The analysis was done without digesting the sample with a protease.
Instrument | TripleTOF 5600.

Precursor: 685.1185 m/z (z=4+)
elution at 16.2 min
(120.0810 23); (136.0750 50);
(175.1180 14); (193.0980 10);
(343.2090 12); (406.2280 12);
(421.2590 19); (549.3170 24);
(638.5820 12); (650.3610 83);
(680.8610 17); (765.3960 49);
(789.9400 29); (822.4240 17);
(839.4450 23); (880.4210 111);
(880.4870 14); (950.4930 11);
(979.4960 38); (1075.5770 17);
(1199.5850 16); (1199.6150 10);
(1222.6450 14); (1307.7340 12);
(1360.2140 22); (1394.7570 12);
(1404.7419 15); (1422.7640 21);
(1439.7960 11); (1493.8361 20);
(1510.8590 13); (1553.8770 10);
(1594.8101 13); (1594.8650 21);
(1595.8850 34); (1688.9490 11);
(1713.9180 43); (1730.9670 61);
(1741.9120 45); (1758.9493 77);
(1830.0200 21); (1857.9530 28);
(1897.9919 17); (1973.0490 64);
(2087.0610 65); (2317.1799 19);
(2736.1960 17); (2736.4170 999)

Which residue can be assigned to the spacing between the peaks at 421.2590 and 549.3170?
They sit 128.0580 apart, and that matches glutamine (Q) (residue mass 128.0586).

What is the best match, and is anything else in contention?
VSRPGRGEPRFISVGYVDDTQFVR
Assignment confidence: confident

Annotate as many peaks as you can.
120.0810: Imm-F
136.0750: Imm-Y
175.1180: y1
343.2090: b3
421.2590: y3
549.3170: y4
638.5820: y22 4+
650.3610: y5
680.8610: parent-NH3 4+
765.3960: y6
789.9400: b15-NH3 2+
822.4240: b8-NH3
839.4450: b8
880.4210: y7
979.4960: y8
1075.5770: b10-NH3
1199.5850: y10
1222.6450: b11-NH3
1422.7640: b13-NH3
1439.7960: b13
1595.8850: b15
1730.9670: a16
1741.9120: b16-NH3
1758.9493: b16
1973.0490: b18
2317.1799: b21